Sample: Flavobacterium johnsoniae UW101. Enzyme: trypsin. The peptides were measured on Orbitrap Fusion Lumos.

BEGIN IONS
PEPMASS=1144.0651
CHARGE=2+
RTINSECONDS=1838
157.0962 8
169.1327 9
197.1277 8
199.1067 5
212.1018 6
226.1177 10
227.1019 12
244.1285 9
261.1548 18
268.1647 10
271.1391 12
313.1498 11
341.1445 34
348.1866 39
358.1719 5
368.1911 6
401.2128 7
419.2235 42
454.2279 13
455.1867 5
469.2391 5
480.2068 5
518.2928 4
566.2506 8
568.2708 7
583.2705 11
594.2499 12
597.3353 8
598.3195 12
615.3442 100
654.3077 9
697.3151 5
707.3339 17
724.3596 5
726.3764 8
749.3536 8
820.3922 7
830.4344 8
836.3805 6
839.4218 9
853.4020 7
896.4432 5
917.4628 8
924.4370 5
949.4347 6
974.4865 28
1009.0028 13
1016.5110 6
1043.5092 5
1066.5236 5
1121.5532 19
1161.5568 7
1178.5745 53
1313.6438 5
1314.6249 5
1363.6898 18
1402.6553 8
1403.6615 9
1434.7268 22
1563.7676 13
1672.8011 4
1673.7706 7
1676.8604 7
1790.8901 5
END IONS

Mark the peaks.
615.3442 y6, 1178.5745 y12, 419.2235 y4, 348.1866 y3, 341.1445 NPE internal, 974.4865 y10, 1434.7268 y14, 1121.5532 y11, 261.1548 y2, 1363.6898 y13, 707.3339 b7-NH3, 1009.0028 y19++, 1563.7676 y15, 454.2279 PENL internal, 227.1019 PE internal, 594.2499 b6-NH3, 598.3195 y6-NH3, 271.1391 b3, 313.1498 SQP internal, 583.2705 PENLE internal, 226.1177 QP internal, 268.1647 PVA internal, 244.1285 y2-NH3, 654.3077 PENLEA internal, 169.1327 PV-CO internal, 597.3353 y6-H2O, 726.3764 y7-NH3, 830.4344 y8, 197.1277 PV internal, 157.0962 b2, 917.4628 y9, 853.4020 b8, 401.2128 y4-H2O, 1676.8604 y16, 1161.5568 y12-NH3, 836.3805 b8-NH3, 368.1911 b4, 212.1018 NP internal, 455.1867 NPEN internal, 896.4432 a9, 1313.6438 b12, 469.2391 PVASN internal, 924.4370 b9, 480.2068 b5-NH3, 199.1067 PE-CO internal, 724.3596 b7, 1790.8901 y17, 1672.8011 b16, 518.2928 y5

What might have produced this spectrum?
GVNPENLEAK[+57.0215]GFGSSQPVASNK [90%]

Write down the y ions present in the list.
y2, y3, y4, y5, y6, y8, y9, y10, y11, y12, y13, y14, y15, y16, y17 and y19.

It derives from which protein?
OmpA/MotB domain protein (Fjoh_0697, A5FM39), residues 442 to 463.

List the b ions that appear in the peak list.
b2, b3, b4, b7, b8, b9, b12 and b16.